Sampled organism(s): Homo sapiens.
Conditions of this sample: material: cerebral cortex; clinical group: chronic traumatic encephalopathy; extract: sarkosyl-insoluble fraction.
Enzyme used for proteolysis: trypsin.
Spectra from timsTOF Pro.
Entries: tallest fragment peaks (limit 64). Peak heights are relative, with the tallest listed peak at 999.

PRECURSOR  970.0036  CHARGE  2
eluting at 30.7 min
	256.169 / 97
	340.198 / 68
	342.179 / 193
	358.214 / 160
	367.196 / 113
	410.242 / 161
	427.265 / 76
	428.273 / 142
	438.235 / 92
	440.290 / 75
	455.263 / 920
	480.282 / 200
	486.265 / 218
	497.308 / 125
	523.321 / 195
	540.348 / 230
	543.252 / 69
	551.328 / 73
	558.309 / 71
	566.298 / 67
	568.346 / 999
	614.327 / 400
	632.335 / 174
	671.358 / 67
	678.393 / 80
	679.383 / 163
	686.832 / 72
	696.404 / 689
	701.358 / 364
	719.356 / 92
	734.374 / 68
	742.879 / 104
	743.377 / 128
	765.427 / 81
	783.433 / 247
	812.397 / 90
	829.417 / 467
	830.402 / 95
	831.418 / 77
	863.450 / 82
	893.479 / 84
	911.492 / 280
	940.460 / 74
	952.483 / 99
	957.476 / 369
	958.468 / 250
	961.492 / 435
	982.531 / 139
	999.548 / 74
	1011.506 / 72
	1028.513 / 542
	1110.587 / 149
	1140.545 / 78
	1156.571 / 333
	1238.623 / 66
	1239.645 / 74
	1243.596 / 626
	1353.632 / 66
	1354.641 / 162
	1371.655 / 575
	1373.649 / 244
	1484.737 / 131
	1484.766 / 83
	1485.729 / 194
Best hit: unidentified
Precursor neutral mass: 1937.993 Da